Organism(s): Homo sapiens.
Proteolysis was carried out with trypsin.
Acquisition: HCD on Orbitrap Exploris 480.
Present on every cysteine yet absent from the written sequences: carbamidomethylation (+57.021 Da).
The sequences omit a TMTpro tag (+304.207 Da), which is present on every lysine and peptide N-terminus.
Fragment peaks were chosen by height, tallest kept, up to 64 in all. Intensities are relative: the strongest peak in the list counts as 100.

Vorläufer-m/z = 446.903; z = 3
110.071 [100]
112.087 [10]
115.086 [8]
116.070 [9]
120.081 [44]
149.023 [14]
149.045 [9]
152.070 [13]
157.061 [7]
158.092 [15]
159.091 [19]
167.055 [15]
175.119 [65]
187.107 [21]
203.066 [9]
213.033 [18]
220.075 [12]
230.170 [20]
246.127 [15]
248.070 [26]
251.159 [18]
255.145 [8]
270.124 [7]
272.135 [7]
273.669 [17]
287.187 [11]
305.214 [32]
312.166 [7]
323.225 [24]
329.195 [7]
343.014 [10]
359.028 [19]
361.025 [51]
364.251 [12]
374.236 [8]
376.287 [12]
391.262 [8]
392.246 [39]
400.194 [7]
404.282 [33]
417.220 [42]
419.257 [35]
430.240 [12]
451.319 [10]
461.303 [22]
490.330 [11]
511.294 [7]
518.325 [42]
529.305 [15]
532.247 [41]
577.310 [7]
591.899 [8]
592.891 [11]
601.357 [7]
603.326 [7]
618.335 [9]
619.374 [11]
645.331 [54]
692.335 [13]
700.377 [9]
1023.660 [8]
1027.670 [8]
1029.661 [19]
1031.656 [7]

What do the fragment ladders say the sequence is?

For the precursor at m/z 446.903 in charge state 3+, the neutral mass is 1337.687 Da.

Reading from the C-terminal end, the y series starts at water plus a proton (19.018):
y1 175.119: +156.101 = R
y3 329.195: +154.076 = a gap that fits G + P (order open)
y4 430.240: +101.045 = T
y5 577.310: +147.070 = F
y6 692.335: +115.025 = D
MH+ exceeds the last y ion by 646.36, corresponding to a gap that this step does not resolve

b series read N-terminus first; origin at a proton (1.007):
b1 419.257: +418.250 = N with the terminal +304.21
b2 518.325: +99.068 = V

The complement of y 692.335 lies 129.04 from b 518.325: E

Together the steps give NVEDFT(154.076 Da)R, with each open stretch written as its mass.

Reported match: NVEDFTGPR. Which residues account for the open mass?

154.076 Da is GP, whose residues add up to 154.074.
The whole peptide comes to 1337.690 Da, against 1337.687 measured.

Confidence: confident
Peak assignments: immonium R-17 (112.087) | immonium F (120.081) | y1-17 (158.092) | y1 (175.119) | y2-17 (255.145) | tag ion (305.214) | y3-17 (312.166) | y3 (329.195) | a1 (391.262) | b1 (419.257) | y4 (430.240) | a2 (490.330) | b2 (518.325) | y5 (577.310) | a3 (619.374) | y6 (692.335)